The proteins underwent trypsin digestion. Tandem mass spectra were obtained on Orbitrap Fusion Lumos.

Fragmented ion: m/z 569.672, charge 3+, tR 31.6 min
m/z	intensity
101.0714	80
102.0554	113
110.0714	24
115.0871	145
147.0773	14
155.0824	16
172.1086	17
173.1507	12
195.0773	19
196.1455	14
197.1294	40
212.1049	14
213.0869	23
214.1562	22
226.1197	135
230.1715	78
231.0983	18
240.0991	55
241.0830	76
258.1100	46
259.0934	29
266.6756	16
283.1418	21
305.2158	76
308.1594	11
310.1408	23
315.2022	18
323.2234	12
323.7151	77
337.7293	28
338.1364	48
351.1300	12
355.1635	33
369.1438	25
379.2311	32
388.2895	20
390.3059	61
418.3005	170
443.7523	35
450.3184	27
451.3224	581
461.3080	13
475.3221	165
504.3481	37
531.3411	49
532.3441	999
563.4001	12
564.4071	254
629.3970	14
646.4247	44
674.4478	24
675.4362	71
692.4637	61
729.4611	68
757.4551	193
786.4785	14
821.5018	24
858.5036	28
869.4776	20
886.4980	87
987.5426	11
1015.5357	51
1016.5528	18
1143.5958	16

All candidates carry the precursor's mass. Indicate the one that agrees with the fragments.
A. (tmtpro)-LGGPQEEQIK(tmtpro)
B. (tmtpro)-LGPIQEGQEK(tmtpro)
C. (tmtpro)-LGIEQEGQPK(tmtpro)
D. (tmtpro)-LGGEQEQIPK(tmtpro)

Candidate A: (tmtpro)-LGGPQEEQIK(tmtpro). Matched b and y ions per candidate: 12 for A, 3 for B, 3 for C and 4 for D.

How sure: almost certain, 99%
Assigned peaks: 101.0714: imm Q | 102.0554: imm E | 155.0824: internal-GP | 212.1049: internal-GGP | 226.1197: internal-PQ | 231.0983: internal-EE-CO | 240.0991: internal-QE-H2O | 241.0830: internal-EE-H2O | 258.1100: internal-QE | 259.0934: internal-EE | 283.1418: internal-GPQ | 305.2158: cleaved tag | 355.1635: internal-PQE | 390.3059: a1 | 418.3005: b1 | 451.3224: y1 | 475.3221: b2 | 504.3481: a3 | 532.3441: b3 | 564.4071: y2 | 629.3970: b4 | 675.4362: y3-NH3 | 692.4637: y3 | 729.4611: a5 | 757.4551: b5 | 821.5018: y4 | 858.5036: a6 | 869.4776: b6-NH3 | 886.4980: b6 | 987.5426: a7 | 1015.5357: b7 | 1143.5958: b8